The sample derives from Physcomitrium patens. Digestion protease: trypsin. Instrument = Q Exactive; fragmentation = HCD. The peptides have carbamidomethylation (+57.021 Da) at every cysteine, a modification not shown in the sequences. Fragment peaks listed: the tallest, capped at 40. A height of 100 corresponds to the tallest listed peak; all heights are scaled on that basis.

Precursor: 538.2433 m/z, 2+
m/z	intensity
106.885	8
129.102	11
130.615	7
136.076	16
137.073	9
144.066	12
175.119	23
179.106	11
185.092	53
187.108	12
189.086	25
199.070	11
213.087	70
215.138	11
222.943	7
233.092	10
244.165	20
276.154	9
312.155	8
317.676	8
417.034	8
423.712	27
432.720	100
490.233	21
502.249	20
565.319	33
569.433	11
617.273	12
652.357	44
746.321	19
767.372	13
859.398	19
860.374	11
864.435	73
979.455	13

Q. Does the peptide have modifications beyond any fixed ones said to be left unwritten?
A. Nope.

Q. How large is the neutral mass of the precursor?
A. 1074.472 Da, obtained as 2 × (m/z − 1.00728).

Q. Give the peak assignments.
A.
- 276.154: y2 +EK
- 502.249: y4 +PE
- 617.273: y5 +D
- 746.321: y6 +E
- 859.398: y7 +L
- 129.102: y1-H2O
- 199.070: b2-H2O
- 312.155: b3-H2O
- 189.086: a2

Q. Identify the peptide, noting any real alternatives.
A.
* DTLEDPEEK (99%)

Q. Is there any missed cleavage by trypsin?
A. Zero missed sites.

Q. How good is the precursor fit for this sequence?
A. The m/z should be 538.2431 in theory, so the error is +0.3 ppm.

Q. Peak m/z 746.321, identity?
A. The ion y6 accounts for m/z 746.321: the last 6 residues (EDPEEK), charge 1+.